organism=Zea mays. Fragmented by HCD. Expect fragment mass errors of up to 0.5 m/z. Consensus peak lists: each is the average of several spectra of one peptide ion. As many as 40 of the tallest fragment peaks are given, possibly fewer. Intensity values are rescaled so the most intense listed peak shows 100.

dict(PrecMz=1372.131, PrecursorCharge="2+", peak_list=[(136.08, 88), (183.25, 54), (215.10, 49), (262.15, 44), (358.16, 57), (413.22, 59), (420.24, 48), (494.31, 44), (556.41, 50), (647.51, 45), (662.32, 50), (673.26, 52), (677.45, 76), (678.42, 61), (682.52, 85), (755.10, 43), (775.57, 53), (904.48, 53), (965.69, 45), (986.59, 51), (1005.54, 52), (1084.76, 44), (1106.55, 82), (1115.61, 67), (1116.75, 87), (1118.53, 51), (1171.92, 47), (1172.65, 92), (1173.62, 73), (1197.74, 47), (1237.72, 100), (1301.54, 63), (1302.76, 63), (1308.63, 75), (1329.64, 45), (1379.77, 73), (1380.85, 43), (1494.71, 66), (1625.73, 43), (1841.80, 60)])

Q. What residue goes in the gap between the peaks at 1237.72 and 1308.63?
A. Gap: 70.91 | Match: alanine (A) | Residue mass: 71.04

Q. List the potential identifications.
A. GGPLSVVEYSEMDAAMTTEINQSTGR (prob. 0.99)

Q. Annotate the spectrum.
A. 420.24 (y4) | 662.32 (y6) | 775.57 (y7) | 904.48 (y8) | 1005.54 (y9) | 1106.55 (y10) | 1237.72 (y11) | 1308.63 (y12) | 1379.77 (y13) | 1494.71 (y14) | 1625.73 (y15) | 1841.80 (y17) | 1118.53 (b11) | 136.08 (Y immonium) | 1380.85 (y13 isotope)

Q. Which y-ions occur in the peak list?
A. y4, y6, y7, y8, y9, y10, y11, y12, y13, y14, y15 and y17.